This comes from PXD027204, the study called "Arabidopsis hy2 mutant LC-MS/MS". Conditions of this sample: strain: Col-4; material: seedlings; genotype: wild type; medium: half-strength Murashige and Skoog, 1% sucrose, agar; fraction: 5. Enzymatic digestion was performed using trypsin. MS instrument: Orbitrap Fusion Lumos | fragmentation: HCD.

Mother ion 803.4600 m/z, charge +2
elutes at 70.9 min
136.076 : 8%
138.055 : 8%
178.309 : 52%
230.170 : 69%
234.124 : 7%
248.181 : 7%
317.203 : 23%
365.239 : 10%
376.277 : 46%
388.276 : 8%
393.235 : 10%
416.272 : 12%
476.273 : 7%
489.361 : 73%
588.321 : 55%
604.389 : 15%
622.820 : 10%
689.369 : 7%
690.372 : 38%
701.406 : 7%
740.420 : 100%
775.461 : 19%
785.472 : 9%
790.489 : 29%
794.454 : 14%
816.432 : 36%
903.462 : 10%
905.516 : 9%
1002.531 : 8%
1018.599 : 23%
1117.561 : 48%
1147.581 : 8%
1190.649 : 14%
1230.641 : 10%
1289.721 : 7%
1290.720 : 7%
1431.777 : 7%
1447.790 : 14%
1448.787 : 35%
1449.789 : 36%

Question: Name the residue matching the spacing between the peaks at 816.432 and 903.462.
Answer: Difference 87.030, in line with serine (S) (residue mass 87.032).

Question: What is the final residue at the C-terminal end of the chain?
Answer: That is lysine (K).

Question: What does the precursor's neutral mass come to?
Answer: The value is 1604.905 Da, the product of (m/z − 1.00728) and 2.

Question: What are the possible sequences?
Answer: (+229.16)-SVGDLN(+0.98)SVDLK(+229.16) [very strong, 99%]

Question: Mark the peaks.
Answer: 489.361 (y2), 230.170 (whole tag), 588.321 (b4), 1117.561 (b9), 376.277 (y1), 816.432 (b6), 790.489 (y5), 1018.599 (y7), 317.203 (b1), 604.389 (y3), 1190.649 (y9), 794.454 (precursor-H2O 2+), 416.272 (b2), 903.462 (b7), 1230.641 (b10), 905.516 (y6), 388.276 (a2), 1002.531 (b8), 1290.720 (y10 13C), 701.406 (b5), 1289.721 (y10)

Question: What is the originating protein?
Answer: Phosphoglycerate kinase 2, chloroplastic (At1g56190, P50318), residues 78 to 88; number of other genes with the same peptide: 1.

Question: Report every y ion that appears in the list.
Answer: y1, y2, y3, y5, y6, y7, y9 and y10.

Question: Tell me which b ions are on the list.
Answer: b1, b2, b4, b5, b6, b7, b8, b9 and b10.

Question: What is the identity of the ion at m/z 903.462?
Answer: The peak at m/z 903.462 belongs to b7, i.e. the first 7 residues (SVGDLNS), charge 1+.